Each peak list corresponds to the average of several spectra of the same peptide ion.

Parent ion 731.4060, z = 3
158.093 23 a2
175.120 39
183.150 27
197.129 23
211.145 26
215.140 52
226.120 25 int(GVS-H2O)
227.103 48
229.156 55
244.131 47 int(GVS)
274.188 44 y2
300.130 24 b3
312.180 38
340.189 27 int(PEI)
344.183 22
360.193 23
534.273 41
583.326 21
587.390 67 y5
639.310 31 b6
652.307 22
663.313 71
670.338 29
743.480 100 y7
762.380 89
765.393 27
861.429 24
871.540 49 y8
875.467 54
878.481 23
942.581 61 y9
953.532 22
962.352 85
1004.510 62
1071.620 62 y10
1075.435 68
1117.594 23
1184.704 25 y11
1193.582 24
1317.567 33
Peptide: NANPEILQQLEAQGVSILRV
Confidence: good
Molecular formula: C95H162N28O31
Calculated monoisotopic mass: 2191.1961 Da
Explained intensity: 35%
Protein match: HTH-type transcriptional regulator UlaR (ulaR, P0A9W0)
Species: Escherichia coli
Order not fixed by the main ion series: N1-N3, P4-I6, L7-Q9, G14-V15, S16-L18, R19-V20

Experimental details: Sample origin: Escherichia coli. The fragmentation method was HCD.